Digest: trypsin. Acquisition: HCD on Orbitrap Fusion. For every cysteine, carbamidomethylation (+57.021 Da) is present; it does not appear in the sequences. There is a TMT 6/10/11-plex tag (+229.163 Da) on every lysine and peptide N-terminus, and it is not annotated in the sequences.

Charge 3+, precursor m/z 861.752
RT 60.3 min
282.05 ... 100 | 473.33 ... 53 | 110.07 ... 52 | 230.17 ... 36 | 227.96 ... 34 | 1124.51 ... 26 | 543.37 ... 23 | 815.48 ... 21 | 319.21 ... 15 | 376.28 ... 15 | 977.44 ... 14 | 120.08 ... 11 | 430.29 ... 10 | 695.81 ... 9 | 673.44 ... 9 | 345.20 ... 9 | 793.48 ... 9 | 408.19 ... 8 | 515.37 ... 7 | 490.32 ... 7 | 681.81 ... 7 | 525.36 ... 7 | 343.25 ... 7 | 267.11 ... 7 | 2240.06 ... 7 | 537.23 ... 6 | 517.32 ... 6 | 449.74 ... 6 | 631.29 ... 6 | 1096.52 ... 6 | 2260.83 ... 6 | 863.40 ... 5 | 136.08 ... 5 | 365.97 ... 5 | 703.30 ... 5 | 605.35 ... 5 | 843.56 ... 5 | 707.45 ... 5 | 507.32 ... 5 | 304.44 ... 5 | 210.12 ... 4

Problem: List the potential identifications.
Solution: DYPEEGGFHEYSQPLDNK
Assignment confidence: 0.99

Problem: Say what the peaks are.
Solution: 110.07 -> imm. H, 120.08 -> imm. F, 136.08 -> imm. Y, 230.17 -> whole tag, 345.20 -> b1, 376.28 -> y1, 490.32 -> y2, 605.35 -> y3, 631.29 -> b9(2+), 695.81 -> b10(2+), 815.48 -> y5, 863.40 -> b5, 977.44 -> b7, 1096.52 -> a8, 1124.51 -> b8